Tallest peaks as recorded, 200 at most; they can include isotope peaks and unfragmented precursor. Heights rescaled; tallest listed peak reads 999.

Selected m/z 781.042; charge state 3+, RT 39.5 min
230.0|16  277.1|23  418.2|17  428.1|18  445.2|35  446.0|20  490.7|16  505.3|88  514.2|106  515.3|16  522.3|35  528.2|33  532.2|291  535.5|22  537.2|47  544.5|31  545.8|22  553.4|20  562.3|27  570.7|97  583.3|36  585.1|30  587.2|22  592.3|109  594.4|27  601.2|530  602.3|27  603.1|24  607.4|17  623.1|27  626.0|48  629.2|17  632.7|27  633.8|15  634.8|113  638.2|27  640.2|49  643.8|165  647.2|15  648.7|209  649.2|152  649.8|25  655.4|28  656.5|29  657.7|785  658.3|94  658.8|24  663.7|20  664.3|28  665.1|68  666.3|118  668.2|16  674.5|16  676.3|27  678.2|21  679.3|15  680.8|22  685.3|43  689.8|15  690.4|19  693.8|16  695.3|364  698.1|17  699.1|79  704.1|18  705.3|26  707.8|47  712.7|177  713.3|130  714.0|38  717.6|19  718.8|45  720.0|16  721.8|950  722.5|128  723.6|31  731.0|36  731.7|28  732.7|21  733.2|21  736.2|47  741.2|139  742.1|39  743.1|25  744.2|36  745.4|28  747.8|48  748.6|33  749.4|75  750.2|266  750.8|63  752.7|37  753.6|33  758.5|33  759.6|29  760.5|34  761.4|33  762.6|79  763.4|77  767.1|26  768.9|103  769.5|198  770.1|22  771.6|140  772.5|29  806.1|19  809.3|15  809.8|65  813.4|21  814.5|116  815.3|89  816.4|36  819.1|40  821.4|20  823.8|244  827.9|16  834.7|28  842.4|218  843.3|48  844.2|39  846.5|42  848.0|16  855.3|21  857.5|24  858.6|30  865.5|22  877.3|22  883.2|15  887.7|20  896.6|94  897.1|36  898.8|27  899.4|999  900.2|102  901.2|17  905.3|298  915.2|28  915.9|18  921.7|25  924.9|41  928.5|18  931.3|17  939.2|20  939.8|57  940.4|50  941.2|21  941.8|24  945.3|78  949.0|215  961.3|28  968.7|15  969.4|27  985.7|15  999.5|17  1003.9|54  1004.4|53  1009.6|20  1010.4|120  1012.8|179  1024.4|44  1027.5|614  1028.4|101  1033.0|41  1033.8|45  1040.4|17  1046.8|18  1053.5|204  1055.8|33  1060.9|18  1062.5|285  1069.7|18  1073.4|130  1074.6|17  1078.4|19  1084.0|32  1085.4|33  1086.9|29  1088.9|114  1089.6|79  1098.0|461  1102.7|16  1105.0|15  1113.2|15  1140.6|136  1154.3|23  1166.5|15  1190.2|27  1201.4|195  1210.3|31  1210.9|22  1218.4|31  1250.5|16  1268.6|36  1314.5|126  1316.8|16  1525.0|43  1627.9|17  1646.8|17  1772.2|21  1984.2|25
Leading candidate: IYEDHDATQQLQGFYSQVAK - 90%
Modified residues: none | Matched intensity: 62% | Observed mass: 2340.104 Da | Stretches of unproven order: I1-Y2, E3-H5, D6-A7
Fragment assignments: 899.4: y8; 721.8: b12++; 657.7: b11++; 1027.5: y9; 601.2: b10++; 1098.0: b19++; 695.3: y6; 905.3: b15++; 532.2: y5; 1062.5: b18++; 750.2: b13++; 823.8: b14++; 842.4: y7; 949.0: b16++; 648.7: b11-H2O++; 1053.5: b18-H2O++; 1201.4: b10; 1012.8: b17++; 712.7: b12-H2O++; 741.2: b13-H2O++; 1140.6: y10; 1073.4: b9; 1314.5: b11; 1010.4: y9-NH3; 1088.9: b19-H2O++; 634.8: y11++; 592.3: b10-H2O++; 514.2: y5-H2O or y9++; 1028.4: y9 isotope; 570.7: y10++; 896.6: b15-H2O++; 658.3: b5; 945.3: b8; 749.4: y13++; 843.3: y7 isotope; 1033.0: y18++; 1268.6: y11; 445.2: y4; 277.1: b2

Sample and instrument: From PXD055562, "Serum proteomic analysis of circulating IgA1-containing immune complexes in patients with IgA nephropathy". The sample was sourced from Homo sapiens. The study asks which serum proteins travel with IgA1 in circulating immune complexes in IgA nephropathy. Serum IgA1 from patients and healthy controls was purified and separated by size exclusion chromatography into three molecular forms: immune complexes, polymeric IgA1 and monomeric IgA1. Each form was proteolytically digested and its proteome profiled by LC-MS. Digest: trypsin. MS used: LTQ Orbitrap Velos. Low-resolution MS/MS; allow 0.5 m/z on fragment masses.